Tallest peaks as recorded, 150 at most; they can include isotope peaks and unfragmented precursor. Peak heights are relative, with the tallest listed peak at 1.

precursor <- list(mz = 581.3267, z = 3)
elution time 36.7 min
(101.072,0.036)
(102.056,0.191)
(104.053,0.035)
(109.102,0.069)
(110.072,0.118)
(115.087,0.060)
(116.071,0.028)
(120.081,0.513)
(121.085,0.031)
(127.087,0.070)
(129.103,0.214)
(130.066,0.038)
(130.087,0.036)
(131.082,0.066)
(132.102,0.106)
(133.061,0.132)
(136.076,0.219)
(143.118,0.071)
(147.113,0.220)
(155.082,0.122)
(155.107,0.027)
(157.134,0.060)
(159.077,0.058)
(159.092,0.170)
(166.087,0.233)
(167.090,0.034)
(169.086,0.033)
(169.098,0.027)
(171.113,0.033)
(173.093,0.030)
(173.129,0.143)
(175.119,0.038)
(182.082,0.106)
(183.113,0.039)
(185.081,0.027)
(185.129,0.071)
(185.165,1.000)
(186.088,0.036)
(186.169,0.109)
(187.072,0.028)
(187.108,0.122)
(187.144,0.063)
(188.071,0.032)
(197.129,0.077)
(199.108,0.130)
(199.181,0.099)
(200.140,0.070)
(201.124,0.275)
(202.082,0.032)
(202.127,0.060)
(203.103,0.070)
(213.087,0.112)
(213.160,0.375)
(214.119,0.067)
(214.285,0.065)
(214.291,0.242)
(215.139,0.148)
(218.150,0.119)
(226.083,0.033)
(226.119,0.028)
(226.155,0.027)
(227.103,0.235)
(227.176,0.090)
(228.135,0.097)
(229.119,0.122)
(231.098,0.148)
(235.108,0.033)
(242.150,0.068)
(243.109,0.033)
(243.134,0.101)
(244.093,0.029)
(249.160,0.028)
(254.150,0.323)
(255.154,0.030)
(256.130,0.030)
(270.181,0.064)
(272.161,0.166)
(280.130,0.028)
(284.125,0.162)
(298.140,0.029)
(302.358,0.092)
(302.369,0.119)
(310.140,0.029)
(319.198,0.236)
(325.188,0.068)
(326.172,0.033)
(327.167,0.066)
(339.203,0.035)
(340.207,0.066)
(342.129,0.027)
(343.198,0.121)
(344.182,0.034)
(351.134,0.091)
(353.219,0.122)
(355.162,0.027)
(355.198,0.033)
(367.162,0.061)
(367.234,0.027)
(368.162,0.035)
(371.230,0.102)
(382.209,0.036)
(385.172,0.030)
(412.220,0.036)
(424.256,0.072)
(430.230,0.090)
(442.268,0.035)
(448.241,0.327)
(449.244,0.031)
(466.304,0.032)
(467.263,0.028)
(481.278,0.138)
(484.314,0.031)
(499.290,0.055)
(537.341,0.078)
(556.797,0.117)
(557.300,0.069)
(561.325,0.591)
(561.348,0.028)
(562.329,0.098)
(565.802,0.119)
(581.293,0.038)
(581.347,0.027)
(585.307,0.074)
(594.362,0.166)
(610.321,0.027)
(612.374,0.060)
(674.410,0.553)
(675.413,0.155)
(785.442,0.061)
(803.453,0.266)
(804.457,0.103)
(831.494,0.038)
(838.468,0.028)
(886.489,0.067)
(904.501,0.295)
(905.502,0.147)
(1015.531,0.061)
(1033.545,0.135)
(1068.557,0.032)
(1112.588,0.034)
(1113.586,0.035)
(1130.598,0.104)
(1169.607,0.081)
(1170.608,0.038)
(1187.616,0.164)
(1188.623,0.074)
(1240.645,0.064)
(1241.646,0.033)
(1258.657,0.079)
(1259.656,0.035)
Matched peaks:
147.113 → y1
218.150 → y2
319.198 → y3
448.241 → y4
561.325 → y5
674.410 → y6
803.453 → y7
904.501 → y8
1033.545 → y9
1130.598 → y10
565.802 → y10^2
1187.616 → y11
1258.657 → y12
213.160 → b2
270.181 → b3
371.230 → b4
484.314 → b5
612.374 → b7
838.468 → b9
1068.557 → b11
129.103 → y1-18
130.087 → y1-17
200.140 → y2-18
201.124 → y2-17
430.230 → y4-18
272.161 → y5-18^2
785.442 → y7-18
886.489 → y8-18
1015.531 → y9-18
1112.588 → y10-18
556.797 → y10-18^2
1169.607 → y11-18
585.307 → y11-18^2
1240.645 → y12-18
353.219 → b4-18
466.304 → b5-18
537.341 → b6-18
594.362 → b7-18
185.165 → a2
127.087 → int GP-28
131.082 → int GT-28
143.118 → int IG-28
155.082 → int GP
157.134 → int IA-28
159.077 → int GT
171.113 → int IG
173.093 → int TA
185.129 → int IA
187.144 → int TI-28
197.129 → int TI-18
199.108 → int PE-28
199.181 → int LI-28
203.103 → int ET-28
213.087 → int ET-18
215.139 → int TI
226.119 → int AGP
227.103 → int PE
227.176 → int LI
231.098 → int ET
242.150 → int IAG
243.134 → int EL
284.125 → int GPE
326.172 → int TEL-18
339.203 → int IAGP
343.198 → int GTIA
344.182 → int TEL
355.162 → int AGPE
385.172 → int GPET
102.056 → E immonium
186.169 → a2+i
202.127 → y2-17+i
449.244 → y4+i
557.300 → y10-18^2+i
562.329 → y5+i
675.413 → y6+i
804.457 → y7+i
905.502 → y8+i
1113.586 → y10-18+i
1170.608 → y11-18+i
1188.623 → y11+i
1241.646 → y12-18+i
1259.656 → y12+i
Candidate peptides:
* VIGTIAGPETELIETAK | very strong, 99%
Monoisotopic mass: 1740.9509 Da; Precursor mass error: +4.2 ppm; Share of listed intensity explained: 67%; Cleavages seen: 15 of 16; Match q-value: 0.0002; Measured neutral mass: 1740.958 Da; Specificity: one end was not made by the enzyme; Order not fixed by the main ion series: V1-I2

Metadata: Sample species: Legionella pneumophila. Protein digestion was performed with trypsin. The measurements used Q Exactive as the mass spectrometer and HCD for fragmentation.